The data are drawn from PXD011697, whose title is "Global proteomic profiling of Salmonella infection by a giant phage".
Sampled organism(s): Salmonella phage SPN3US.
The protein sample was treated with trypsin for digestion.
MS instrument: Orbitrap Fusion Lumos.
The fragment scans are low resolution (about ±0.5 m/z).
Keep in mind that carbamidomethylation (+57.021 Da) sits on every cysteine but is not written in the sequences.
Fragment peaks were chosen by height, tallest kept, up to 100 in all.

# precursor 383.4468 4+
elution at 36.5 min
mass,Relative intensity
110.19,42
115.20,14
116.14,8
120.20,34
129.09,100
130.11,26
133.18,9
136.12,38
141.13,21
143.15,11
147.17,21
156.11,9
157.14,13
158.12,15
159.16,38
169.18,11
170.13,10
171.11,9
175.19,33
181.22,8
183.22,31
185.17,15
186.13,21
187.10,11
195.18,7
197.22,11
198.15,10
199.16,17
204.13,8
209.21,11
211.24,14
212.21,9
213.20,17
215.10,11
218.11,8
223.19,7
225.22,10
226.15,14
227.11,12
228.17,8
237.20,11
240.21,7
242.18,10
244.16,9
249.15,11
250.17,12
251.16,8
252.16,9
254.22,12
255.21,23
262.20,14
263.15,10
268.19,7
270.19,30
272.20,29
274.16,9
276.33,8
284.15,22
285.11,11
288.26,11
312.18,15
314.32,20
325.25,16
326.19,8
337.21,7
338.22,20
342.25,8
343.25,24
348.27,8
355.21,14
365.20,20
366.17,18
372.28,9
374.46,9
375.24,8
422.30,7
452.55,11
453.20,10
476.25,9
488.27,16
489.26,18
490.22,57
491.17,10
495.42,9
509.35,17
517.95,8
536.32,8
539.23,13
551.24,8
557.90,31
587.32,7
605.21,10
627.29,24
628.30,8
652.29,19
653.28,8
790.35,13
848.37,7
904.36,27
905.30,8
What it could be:
- ACGKPINYHFAPR [0.99]
Modified residues: only the fixed ones
Chemical formula: C69H103N21O17S
Calculated mass: 1529.7562 Da
Precursor error: +1.3 ppm
Cleavages seen: 7 of 12
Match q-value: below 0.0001
Fragment ions:
175.19  y1
272.20  y2
343.25  y3
490.22  y4
790.35  y6
509.35  y8 2+
557.90  y9 2+
209.21  b4 2+
204.13  a2
314.32  b6 2+ or y5 2+
627.29  y5 or b6
904.36  y7 or b8
110.19  H immonium
120.20  F immonium
136.12  Y immonium
491.17  y4 M+1